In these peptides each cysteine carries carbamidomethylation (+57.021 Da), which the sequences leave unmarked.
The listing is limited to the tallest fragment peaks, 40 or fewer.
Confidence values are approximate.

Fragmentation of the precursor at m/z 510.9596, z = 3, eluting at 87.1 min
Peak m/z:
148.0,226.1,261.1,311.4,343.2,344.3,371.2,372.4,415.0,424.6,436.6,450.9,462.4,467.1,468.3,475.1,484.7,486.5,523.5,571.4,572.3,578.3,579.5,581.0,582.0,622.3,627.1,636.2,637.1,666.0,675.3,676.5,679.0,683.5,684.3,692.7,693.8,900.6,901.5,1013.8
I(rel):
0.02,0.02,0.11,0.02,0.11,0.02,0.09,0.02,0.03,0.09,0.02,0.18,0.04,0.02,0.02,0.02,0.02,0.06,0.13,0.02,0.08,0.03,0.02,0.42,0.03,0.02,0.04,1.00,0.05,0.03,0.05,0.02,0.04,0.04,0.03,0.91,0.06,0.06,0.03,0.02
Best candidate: LSGIPPAPRGVPQIE
Confidence in the match: high, 99%
Mods: none
Chemical formula: C69H115N19O20
Theoretical neutral mass: 1529.8566 Da
Mass error: +0.3 ppm
Share of listed intensity explained: 72%
Cleavages seen: 5 of 14
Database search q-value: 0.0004
Precursor neutral mass: 1529.857 Da
Peak annotations: 261.1 is y2, 343.2 is a4, 371.2 is b4, 486.5 is y4, 523.5 is b11++ or y10-H2O++, 581.0 is y11++, 636.2 is b13++ or b7, 666.0 is y13++, 683.5 is b14-H2O++, 692.7 is b14++

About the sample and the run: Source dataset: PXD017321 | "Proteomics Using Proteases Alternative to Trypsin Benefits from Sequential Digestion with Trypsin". Origin (species): Schizosaccharomyces pombe OY26. Spectra were recorded on LTQ Orbitrap Elite using CID fragmentation. The fragment scans are low resolution (about ±0.5 m/z).